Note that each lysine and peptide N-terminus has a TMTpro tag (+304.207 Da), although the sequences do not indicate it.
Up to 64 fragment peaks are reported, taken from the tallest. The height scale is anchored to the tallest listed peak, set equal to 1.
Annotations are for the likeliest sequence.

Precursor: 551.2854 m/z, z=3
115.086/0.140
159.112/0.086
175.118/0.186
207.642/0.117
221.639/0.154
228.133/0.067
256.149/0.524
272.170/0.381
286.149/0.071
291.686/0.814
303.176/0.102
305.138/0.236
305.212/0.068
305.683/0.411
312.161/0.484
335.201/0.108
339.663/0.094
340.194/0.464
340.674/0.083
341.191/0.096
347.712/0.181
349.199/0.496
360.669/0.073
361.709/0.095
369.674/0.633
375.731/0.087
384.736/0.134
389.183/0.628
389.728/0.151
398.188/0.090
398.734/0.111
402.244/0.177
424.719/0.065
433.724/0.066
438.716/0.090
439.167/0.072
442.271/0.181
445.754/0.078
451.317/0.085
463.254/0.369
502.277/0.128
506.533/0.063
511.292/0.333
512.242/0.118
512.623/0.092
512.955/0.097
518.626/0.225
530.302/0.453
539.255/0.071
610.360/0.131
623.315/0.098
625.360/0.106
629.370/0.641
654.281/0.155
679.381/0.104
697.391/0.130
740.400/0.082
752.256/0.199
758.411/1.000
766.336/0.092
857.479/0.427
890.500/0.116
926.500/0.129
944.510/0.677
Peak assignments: 175.118 (y1 +R), 303.176 (y2 +Q), 402.244 (y3 +V), 530.302 (y4 +Q), 629.370 (y5 +V), 758.411 (y6 +E), 857.479 (y7 +V), 944.510 (y8 +S), 442.271 (b1 +H), 221.639 (b1(2+)), 305.138 (b2(2+) +S[Phospho]), 398.188 (b4(2+) +VS), 512.242 (b6(2+) +VE), 286.149 (y2-NH3), 740.400 (y6-H2O), 926.500 (y8-H2O), 511.292 (b2-H3PO4), 256.149 (b2-H3PO4(2+)), 610.360 (b3-H3PO4), 305.683 (b3-H3PO4(2+)), 697.391 (b4-H3PO4), 349.199 (b4-H3PO4(2+)), 389.183 (b4-H2O(2+)), 398.734 (b5-H3PO4(2+)), 438.716 (b5-H2O(2+)), 463.254 (b6-H3PO4(2+)), 518.626 (prec-H3PO4(3+)), 228.133 (int. VQ), 305.212 (intact tag)
Sequence: HS[Phospho]VSVEVQVQR
Confidence: 99%
PTMs: phosphorylation on S2; Mass error: -4.3 ppm; Backbone bonds with an ion: 10 of 10; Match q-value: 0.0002

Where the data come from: Experimental condition: fraction: 5. The proteins were cleaved with trypsin. The peptide ions were fragmented by HCD.